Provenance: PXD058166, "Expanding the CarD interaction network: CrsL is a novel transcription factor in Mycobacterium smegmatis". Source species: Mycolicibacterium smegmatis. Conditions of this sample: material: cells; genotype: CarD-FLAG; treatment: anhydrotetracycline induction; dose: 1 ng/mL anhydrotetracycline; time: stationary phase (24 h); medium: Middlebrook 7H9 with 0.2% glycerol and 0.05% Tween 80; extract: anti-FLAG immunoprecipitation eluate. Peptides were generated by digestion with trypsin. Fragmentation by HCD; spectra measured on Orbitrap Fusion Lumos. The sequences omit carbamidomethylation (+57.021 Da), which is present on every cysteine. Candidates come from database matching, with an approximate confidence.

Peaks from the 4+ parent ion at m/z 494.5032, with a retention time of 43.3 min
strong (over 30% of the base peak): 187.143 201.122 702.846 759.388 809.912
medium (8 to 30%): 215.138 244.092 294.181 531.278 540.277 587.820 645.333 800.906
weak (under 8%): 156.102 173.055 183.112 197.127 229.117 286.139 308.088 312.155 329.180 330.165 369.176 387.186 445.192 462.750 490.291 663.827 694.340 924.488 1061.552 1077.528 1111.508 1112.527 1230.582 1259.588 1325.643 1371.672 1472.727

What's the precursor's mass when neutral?
Neutral mass = 4 × (m/z − 1.00728) = 1973.984 Da.

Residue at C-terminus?
The residue is lysine (K).

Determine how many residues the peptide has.
Residue count: 17.

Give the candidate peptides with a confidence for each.
AGDITLDDLHRPETFFK
Posterior probability: 99%

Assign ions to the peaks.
{"y13^2": 809.912, "y11^2": 702.846, "y12^2": 759.388, "int(DI-28)": 201.122, "int(IT-28)": 187.143, "y10^2": 645.333, "b3": 244.092, "y9^2": 587.820, "y8^2": 531.278, "y13^3": 540.277, "y13-18^2": 800.906, "y2": 294.181, "int(IT)": 215.138, "y11-17^2": 694.340, "int(DIT)": 330.165, "int(DI)": 229.117, "y7^2": 462.750, "int(GDIT)": 387.186, "int(GDI)": 286.139, "int(TLDD)": 445.192, "y7": 924.488, "int(DIT-18)": 312.155, "y8": 1061.552, "int(IT-18)": 197.127, "int(GD)": 173.055}

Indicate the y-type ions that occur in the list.
y2, y7, y8, y9, y10, y11, y12 and y13.

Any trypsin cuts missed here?
No missed cleavages.